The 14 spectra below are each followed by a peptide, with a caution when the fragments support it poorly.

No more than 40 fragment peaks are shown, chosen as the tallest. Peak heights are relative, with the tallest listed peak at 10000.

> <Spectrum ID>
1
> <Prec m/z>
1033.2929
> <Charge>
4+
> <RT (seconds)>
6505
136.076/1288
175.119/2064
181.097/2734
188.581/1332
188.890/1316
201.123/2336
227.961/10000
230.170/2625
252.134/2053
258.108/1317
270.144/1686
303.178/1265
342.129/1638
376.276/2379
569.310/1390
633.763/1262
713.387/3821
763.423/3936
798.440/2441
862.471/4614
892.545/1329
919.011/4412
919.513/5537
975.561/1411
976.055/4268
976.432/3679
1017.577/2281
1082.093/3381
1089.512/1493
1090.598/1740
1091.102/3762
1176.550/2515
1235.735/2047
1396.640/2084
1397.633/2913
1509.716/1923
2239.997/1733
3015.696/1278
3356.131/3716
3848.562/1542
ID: [+229.1629]-LLADAAQTAGFHVAQIITEPTAAVLGYSIGEEQTEQR as its M+2 isotope
Confidence: high
Other candidates: -
Theoretical neutral mass: 4127.1378 Da
Share of listed intensity explained: 60%
Species: Drosophila melanogaster
Order taken from the database: L1-H12, V13-A14, T18-E19, P20-V24, G26-Y27, G30-E35
Peak identities: 136.076: Imm-Y | 175.119: y1 | 230.170: whole tag | 252.134: int PTA-H2O | 258.108: int ADA | 270.144: int PTA | 303.178: y2 | 713.387: b12^2+ | 798.440: b14^2+ | 862.471: b15^2+ | 919.011: b16^2+ | 919.513: b16^2+ 13C | 975.561: b17^2+ | 976.055: b17^2+ 13C | 976.432: y8 | 1082.093: b19-NH3^2+ | 1089.512: y9 | 1090.598: b19^2+ | 1091.102: b19^2+ 13C | 1176.550: y10 | 1396.640: y12 | 1397.633: y12 13C | 1509.716: y13

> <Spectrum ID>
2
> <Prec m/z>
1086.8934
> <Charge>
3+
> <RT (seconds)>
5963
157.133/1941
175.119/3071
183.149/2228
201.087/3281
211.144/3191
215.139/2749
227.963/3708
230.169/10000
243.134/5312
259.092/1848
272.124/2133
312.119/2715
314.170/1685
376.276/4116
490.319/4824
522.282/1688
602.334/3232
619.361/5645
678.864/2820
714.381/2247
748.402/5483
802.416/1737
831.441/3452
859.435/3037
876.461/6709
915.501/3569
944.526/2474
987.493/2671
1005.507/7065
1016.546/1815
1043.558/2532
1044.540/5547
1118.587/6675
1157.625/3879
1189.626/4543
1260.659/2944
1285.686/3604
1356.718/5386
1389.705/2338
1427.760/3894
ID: LEAEK[+229.1629]DELQAALEEAEAALEQEENK[+229.1629]
Confidence: very high
Other candidates: -
Theoretical neutral mass: 3257.6557 Da
Share of listed intensity explained: 81%
Order taken from the database: L1-E2, E4-D6, L12-A15
Peak identities: 201.087: int EA | 215.139: a2 | 230.169: whole tag | 243.134: b2 | 259.092: int EE | 272.124: int AEA | 314.170: b3 | 376.276: y1 | 490.319: y2 | 602.334: y3-NH3 | 619.361: y3 | 678.864: b10^2+ | 714.381: b11^2+ | 748.402: y4 | 859.435: y5-NH3 | 876.461: y5 | 915.501: b6 | 987.493: y16^2+ | 1005.507: y6 | 1016.546: a7 | 1044.540: b7 | 1118.587: y7 | 1157.625: b8 | 1189.626: y8 | 1260.659: y9 | 1285.686: b9 | 1356.718: b10 | 1389.705: y10 | 1427.760: b11

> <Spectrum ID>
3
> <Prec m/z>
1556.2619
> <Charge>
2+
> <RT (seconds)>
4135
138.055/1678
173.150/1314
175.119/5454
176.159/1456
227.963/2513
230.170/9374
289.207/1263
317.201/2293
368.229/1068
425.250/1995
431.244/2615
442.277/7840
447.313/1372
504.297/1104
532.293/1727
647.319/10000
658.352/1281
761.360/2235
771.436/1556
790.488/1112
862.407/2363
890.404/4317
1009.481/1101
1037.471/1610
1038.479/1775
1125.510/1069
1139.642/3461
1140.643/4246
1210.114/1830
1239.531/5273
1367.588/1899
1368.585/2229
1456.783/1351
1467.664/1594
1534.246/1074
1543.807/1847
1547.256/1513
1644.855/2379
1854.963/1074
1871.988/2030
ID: [+229.1629]-SNTDNEFSDQVTSTN[+0.9840]TPATVLSEGPIR as its M+1 isotope
Confidence: moderate
Other candidates: [+229.1629]-SNTDNEFSDQVTSTNTPATVLSEGPIR as its M+2 isotope [very low]
Species: Drosophila melanogaster
Peak identities for the leading candidate: 175.119: y1 | 230.170: whole tag | 289.207: a1 | 317.201: b1 | 368.229: y3-NH3 | 425.250: y4-NH3 | 431.244: b2 | 442.277: y4 | 504.297: a3 | 532.293: b3 | 647.319: b4 | 658.352: y6 | 761.360: b5 | 771.436: y7 | 862.407: a6 | 890.404: b6 | 1009.481: a7 | 1037.471: b7 | 1038.479: b7 13C | 1139.642: y11 | 1140.643: y11 13C | 1239.531: b9 | 1367.588: b10 | 1368.585: b10 13C | 1543.807: y15 | 1644.855: y16

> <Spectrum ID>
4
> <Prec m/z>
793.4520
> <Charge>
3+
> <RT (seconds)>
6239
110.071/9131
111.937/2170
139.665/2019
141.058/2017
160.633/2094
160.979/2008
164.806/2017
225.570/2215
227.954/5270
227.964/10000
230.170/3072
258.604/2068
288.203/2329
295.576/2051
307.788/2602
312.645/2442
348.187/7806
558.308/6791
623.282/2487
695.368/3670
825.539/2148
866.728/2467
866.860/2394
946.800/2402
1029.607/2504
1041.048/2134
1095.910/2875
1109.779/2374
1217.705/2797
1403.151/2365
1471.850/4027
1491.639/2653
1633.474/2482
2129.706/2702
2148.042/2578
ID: [+229.1629]-NVDHVLPMTLEN[+0.9840]LLGLTLR
Confidence: very low
Other candidates: [+229.1629]-NVDHVLPMTLENLLGLTLR as its M+1 isotope [very low]
Peak identities for the leading candidate: 110.071: Imm-H | 230.170: whole tag | 288.203: y2 | 348.187: b4^2+ | 558.308: b3 | 695.368: b4 | 1029.607: y9

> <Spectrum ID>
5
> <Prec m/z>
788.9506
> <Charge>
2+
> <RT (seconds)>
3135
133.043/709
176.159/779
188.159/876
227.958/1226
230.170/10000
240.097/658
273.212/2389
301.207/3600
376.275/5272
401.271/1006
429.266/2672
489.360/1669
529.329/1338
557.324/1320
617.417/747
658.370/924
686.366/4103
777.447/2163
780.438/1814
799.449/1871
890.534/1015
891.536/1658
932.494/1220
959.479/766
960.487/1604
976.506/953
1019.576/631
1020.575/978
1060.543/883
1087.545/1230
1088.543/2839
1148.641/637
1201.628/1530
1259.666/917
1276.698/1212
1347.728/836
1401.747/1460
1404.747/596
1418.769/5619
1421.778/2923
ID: [+229.1629]-AQQELC[+57.0215]QIK[+229.1629] as its M+1 isotope
Confidence: very high
Other candidates: -
Theoretical neutral mass: 1574.8856 Da
Share of listed intensity explained: 68%
Species: Drosophila melanogaster
Order taken from the database: none
Peak identities: 133.043: Imm-C(cam) | 230.170: whole tag | 273.212: a1 | 301.207: b1 | 376.275: y1 | 401.271: a2 | 429.266: b2 | 489.360: y2 | 529.329: a3 | 557.324: b3 | 617.417: y3 | 658.370: a4 | 686.366: b4 | 777.447: y4 | 799.449: b5 | 890.534: y5 | 891.536: y5 13C | 959.479: b6 | 960.487: b6 13C | 1019.576: y6 | 1020.575: y6 13C | 1087.545: b7 | 1088.543: b7 13C

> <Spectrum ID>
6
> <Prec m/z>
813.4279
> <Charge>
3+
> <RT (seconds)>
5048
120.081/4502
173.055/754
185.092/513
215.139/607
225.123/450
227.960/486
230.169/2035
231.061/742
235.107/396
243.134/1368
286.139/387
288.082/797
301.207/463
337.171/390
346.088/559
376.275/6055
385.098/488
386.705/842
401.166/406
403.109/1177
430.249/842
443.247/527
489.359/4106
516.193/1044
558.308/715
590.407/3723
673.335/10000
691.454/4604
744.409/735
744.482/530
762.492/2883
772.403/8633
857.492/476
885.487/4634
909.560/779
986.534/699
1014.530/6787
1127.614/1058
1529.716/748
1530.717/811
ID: [+229.1629]-AEQDVLELGDDDFATTLK[+229.1629]
Confidence: very high
Other candidates: -
Theoretical neutral mass: 2437.2630 Da
Share of listed intensity explained: 94%
Species: Drosophila melanogaster
Termini: one end was not made by the enzyme
Order taken from the database: G9-D12
Peak identities: 120.081: Imm-F | 173.055: int GD | 215.139: int TL | 225.123: int LE-H2O | 230.169: whole tag | 231.061: int DD | 243.134: int LE | 286.139: int LGD | 288.082: int GDD | 301.207: b1 | 346.088: int DDD | 376.275: y1 | 401.166: int LGDD | 403.109: int GDDD | 430.249: b2 | 489.359: y2 | 558.308: b3 | 590.407: y3 | 673.335: b4 | 691.454: y4 | 744.409: a5 | 744.482: y5-H2O | 762.492: y5 | 772.403: b5 | 857.492: a6 | 885.487: b6 | 909.560: y6 | 986.534: a7 | 1014.530: b7 | 1127.614: b8 | 1529.716: b12 | 1530.717: b12 13C

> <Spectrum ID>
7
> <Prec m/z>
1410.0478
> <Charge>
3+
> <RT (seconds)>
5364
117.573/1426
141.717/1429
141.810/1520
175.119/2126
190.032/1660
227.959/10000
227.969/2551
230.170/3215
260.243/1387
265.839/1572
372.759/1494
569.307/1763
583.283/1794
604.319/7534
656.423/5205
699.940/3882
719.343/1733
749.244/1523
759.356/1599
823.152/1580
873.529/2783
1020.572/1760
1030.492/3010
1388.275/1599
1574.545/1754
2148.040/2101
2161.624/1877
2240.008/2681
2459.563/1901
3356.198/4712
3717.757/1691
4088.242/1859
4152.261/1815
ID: [+229.1629]-VLNK[+229.1629]LGLDSLYAGC[+57.0215]TEVTGEEFNVEPVDDGPGAFR as its M+1 isotope
Confidence: low
Other candidates: -
Peak identities: 175.119: y1 | 230.170: whole tag | 604.319: y6 | 656.423: b8^2+ | 699.940: b9^2+ | 719.343: y7 | 873.529: b12^2+ | 1030.492: y10

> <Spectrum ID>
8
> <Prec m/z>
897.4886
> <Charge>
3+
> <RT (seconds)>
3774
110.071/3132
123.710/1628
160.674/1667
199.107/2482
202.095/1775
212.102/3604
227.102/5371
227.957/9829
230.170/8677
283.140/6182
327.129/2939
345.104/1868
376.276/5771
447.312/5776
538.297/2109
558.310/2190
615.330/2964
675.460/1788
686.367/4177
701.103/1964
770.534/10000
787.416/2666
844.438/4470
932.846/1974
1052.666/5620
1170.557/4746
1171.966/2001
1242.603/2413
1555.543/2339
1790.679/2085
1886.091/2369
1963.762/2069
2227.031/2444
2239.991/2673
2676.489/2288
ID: [+229.1629]-QEAGATGPNDAPEVAPNAPLLAK[+229.1629] as its M+1 isotope
Confidence: high
Other candidates: -
Theoretical neutral mass: 2688.4488 Da
Share of listed intensity explained: 53%
Species: Drosophila melanogaster
Order taken from the database: Q1-A3, P8-D10, A11-A15, P16-A18, P19-L21
Peak identities: 230.170: whole tag | 283.140: int APN | 327.129: int PND | 376.276: y1 | 447.312: y2 | 558.310: b3 | 615.330: b4 | 686.367: b5 | 770.534: y5 | 787.416: b6 | 844.438: b7 | 1052.666: y8 | 1170.557: b10

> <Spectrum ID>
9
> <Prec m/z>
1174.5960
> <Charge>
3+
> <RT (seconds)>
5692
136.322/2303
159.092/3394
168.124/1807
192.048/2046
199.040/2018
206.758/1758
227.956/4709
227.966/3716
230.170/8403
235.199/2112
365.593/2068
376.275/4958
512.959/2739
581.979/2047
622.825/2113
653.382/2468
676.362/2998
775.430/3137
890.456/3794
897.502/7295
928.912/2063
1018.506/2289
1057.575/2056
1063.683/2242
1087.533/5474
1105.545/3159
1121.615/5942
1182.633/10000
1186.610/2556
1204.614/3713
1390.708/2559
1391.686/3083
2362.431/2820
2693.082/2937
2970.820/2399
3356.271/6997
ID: [+229.1629]-FANNVDAGSVWINC[+57.0215]YDAVLPSTPFGGYK[+229.1629] as its M+1 isotope
Confidence: high
Other candidates: -
Theoretical neutral mass: 3519.7539 Da
Share of listed intensity explained: 50%
Order taken from the database: F1-N4, A7-G8, W11-L19, P20-T22, P23-F24, G25-Y27
Peak identities: 159.092: Imm-W | 230.170: whole tag | 376.275: y1 | 653.382: y4 | 676.362: b4 | 775.430: b5 | 890.456: b6 | 897.502: y6 | 1018.506: b8 | 1087.533: b9-H2O | 1105.545: b9 | 1182.633: y9 | 1186.610: b10-H2O | 1204.614: b10

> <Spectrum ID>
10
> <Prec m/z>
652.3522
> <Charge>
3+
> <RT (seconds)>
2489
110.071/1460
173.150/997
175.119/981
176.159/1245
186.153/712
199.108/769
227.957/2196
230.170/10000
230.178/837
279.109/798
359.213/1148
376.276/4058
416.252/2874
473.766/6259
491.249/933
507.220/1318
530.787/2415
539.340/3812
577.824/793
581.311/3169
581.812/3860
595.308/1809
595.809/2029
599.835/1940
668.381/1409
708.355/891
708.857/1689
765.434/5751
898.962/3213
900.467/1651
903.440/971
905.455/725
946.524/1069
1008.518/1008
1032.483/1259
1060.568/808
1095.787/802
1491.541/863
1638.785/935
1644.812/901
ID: [+229.1629]-EK[+229.1629]DDNEPEYK[+229.1629] as its M+1 isotope
Confidence: very high
Other candidates: -
Theoretical neutral mass: 1953.0300 Da
Share of listed intensity explained: 59%
Order taken from the database: K2-D3
Peak identities: 230.170: whole tag | 359.213: b1 | 376.276: y1 | 416.252: b3^2+ | 473.766: b4^2+ | 530.787: b5^2+ | 539.340: y2 | 595.308: b6^2+ | 595.809: b6^2+ 13C | 668.381: y3 | 708.355: b8^2+ | 708.857: b8^2+ 13C | 765.434: y4 | 946.524: b4 | 1008.518: y6 | 1060.568: b5

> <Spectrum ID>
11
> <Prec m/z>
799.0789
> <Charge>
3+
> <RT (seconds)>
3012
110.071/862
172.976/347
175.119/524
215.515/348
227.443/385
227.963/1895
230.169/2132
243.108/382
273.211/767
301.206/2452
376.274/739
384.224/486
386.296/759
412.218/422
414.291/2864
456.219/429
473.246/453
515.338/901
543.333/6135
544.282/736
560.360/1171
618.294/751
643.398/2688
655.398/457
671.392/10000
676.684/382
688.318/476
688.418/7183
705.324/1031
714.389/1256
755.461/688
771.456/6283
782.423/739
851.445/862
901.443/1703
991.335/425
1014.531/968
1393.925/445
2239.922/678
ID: [+229.1629]-SGEDSPVLNQSTVHGIASPNR as its M+1 isotope
Confidence: high
Other candidates: -
Theoretical neutral mass: 2393.2138 Da
Share of listed intensity explained: 19%
Species: Drosophila melanogaster
Order taken from the database: S1-D4, P6-V7, N9-V13, G15-I16, S18-N20
Peak identities: 110.071: Imm-H | 175.119: y1 | 230.169: whole tag | 456.219: y4-NH3 | 473.246: y4 | 544.282: y5 | 618.294: b4 | 705.324: b5 | 714.389: y7 | 851.445: y8 | 901.443: b7 | 1014.531: b8

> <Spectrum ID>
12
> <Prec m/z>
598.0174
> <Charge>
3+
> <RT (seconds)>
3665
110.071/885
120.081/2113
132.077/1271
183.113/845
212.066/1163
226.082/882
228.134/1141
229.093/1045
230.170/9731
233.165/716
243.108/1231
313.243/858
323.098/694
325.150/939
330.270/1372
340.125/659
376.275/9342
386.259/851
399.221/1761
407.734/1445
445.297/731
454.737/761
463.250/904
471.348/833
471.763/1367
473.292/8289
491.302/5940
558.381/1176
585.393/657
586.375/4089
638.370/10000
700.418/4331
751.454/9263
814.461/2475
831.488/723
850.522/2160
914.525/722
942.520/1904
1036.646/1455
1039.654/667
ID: DK[+229.1629]LNNQVLFDK[+229.1629]
Confidence: very high
Other candidates: -
Theoretical neutral mass: 1791.0296 Da
Share of listed intensity explained: 85%
Species: Drosophila melanogaster
Order taken from the database: D1-K2
Peak identities: 120.081: Imm-F | 228.134: int LN | 229.093: int NN | 230.170: whole tag | 243.108: int NQ | 376.275: y1 | 399.221: b5-NH3^2+ | 407.734: b5^2+ | 445.297: a2 | 463.250: b6-NH3^2+ | 471.348: int K[+229.1629]L | 471.763: b6^2+ | 473.292: b2 | 491.302: y2 | 558.381: a3 | 585.393: int K[+229.1629]LN | 586.375: b3 | 638.370: y3 | 700.418: b4 | 751.454: y4 | 814.461: b5 | 850.522: y5 | 914.525: a6 | 942.520: b6

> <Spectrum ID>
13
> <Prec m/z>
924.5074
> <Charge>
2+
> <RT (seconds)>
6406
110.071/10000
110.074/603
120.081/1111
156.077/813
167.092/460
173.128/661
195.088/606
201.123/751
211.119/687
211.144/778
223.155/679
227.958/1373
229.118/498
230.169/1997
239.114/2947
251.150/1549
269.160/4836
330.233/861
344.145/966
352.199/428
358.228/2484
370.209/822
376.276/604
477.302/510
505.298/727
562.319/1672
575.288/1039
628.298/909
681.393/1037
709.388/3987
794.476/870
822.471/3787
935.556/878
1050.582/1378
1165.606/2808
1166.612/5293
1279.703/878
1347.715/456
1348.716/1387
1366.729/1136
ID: [+229.1629]-QFGFILDDISLTHL
Confidence: very high
Other candidates: -
Theoretical neutral mass: 1847.0032 Da
Share of listed intensity explained: 75%
Species: Drosophila melanogaster
Termini: one end was not made by the enzyme
Order taken from the database: I9-L11, H13-L14
Peak identities: 110.071: Imm-H | 120.081: Imm-F | 173.128: int IS-CO | 201.123: int IS | 211.119: int TH-CO | 229.118: int LD | 230.169: whole tag | 239.114: int TH | 251.150: y2-H2O | 269.160: y2 | 330.233: a1 | 344.145: int LDD | 352.199: y3-H2O | 358.228: b1 | 370.209: y3 | 477.302: a2 | 505.298: b2 | 562.319: b3 | 681.393: a4 | 709.388: b4 | 794.476: a5 | 822.471: b5 | 935.556: b6 | 1050.582: b7 | 1165.606: b8 | 1347.715: b10-H2O

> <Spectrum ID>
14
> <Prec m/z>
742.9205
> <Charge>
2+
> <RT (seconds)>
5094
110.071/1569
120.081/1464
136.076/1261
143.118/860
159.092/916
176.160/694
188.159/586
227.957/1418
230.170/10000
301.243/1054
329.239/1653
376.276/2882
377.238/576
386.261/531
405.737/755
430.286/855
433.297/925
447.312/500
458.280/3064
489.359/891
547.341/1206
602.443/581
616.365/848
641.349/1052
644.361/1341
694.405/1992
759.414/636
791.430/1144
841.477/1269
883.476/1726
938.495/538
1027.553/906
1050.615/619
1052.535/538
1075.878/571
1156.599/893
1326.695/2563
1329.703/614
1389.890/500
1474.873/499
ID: [+229.1629]-VEWFFNGK[+229.1629]
Confidence: very high
Other candidates: -
Theoretical neutral mass: 1483.8229 Da
Share of listed intensity explained: 64%
Order taken from the database: none
Peak identities: 120.081: Imm-F | 159.092: Imm-W | 230.170: whole tag | 301.243: a1 | 329.239: b1 | 376.276: y1 | 430.286: a2 | 433.297: y2 | 458.280: b2 | 547.341: y3 | 616.365: a3 | 644.361: b3 | 694.405: y4 | 791.430: b4 | 841.477: y5 | 938.495: b5 | 1027.553: y6 | 1052.535: b6 | 1156.599: y7

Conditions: The sample analysed here came from Drosophila melanogaster. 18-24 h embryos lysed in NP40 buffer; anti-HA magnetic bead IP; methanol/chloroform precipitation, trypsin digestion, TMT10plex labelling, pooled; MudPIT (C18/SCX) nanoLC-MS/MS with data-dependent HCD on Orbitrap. Experimental condition: material: embryos; time: 18-24 h after egg laying; extract: anti-HA immunoprecipitation; mixed conditions: BRWD3-HA IP and Oregon-R control IP, 3 replicates each. Enzymatic digestion was performed using trypsin. Fragmentation was carried out by HCD, with Orbitrap Fusion as the instrument.